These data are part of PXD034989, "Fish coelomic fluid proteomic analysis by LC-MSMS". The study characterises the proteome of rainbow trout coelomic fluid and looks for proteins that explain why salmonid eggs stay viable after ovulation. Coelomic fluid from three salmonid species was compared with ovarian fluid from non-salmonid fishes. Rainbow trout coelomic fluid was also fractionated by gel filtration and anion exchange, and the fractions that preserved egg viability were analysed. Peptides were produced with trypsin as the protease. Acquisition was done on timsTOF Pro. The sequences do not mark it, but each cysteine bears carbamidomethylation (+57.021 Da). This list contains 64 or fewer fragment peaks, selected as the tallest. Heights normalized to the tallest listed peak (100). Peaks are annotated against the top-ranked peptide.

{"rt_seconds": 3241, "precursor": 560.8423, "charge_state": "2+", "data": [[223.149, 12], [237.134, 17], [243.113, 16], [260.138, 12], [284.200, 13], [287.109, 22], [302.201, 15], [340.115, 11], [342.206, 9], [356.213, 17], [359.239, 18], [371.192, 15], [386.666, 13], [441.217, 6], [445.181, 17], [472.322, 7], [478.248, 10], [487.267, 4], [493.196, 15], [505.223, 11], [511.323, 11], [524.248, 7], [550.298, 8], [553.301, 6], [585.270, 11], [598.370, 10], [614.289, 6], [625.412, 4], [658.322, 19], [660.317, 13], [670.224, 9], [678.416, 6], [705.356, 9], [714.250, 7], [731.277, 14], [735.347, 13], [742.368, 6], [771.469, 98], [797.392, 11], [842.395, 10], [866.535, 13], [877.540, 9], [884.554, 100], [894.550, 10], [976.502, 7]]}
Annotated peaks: 237.134: b2 | 359.239: y3 | 472.322: y4 | 550.298: b5 | 771.469: y7 | 866.535: y8-H2O | 884.554: y8
Rank 1: VHIEAVLALR - 0.98
Elemental formula: C51H89N15O13 | Error: -5.7 ppm | Explained intensity: 39% | Bonds covered: 5 of 9 | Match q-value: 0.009 | Protein: Vitellogenin-2-like (LOC116055329, A0A8D0ADA5) | Measured neutral mass: 1119.670 Da